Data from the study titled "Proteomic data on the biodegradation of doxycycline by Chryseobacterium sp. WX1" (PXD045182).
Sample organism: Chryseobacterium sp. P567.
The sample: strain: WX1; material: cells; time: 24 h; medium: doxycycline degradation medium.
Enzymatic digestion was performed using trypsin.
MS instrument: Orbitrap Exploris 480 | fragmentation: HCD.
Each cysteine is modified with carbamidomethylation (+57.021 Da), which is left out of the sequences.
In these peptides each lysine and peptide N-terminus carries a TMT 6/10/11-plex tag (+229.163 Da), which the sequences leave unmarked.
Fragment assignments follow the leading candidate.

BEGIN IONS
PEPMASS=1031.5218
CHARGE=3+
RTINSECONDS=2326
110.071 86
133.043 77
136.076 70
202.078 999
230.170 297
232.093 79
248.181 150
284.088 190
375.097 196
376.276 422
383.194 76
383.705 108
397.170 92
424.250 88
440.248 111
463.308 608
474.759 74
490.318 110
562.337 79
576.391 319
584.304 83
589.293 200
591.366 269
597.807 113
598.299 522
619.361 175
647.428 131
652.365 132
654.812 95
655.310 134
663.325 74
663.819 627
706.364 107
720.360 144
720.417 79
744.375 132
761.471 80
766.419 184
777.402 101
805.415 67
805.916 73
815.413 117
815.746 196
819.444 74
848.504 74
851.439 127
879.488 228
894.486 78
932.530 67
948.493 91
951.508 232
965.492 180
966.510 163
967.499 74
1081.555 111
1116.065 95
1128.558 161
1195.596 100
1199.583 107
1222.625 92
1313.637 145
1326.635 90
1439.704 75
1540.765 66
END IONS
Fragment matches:
376.276 → y1 +K
490.318 → y2 +N
591.366 → y3 +T
720.417 → y4 +E
851.439 → y5 +M
965.492 → y6 +N
1128.558 → y7 +Y
1199.583 → y8 +A
1313.637 → y9 +N
1540.765 → y12 +GAV
424.250 → b2 +GH
652.365 → b4 +LD
383.705 → b5^2+ +N
879.488 → b6 +I
440.248 → b6^2+
966.510 → b7 +S
1081.555 → b8 +N[Deamidated]
1195.596 → b9 +N
598.299 → b9^2+
1326.635 → b10 +M
663.819 → b10^2+
1439.704 → b11 +L
720.360 → b11^2+
805.415 → b13^2+ +IG
474.759 → b7-H2O^2+
589.293 → b9-H2O^2+
654.812 → b10-H2O^2+
655.310 → b10-NH3^2+
110.071 → Imm-H
136.076 → Imm-Y
230.170 → tag ion
805.916 → b13^2+ 13C
Leading candidate: GHLDNISN[Deamidated]NMLIGAVNAYNMETNK [likely]; or GHLDNISNN[Deamidated]MLIGAVNAYNMETNK [long shot]
These differ only in where the modification sits.
Measured neutral mass: 3091.544 Da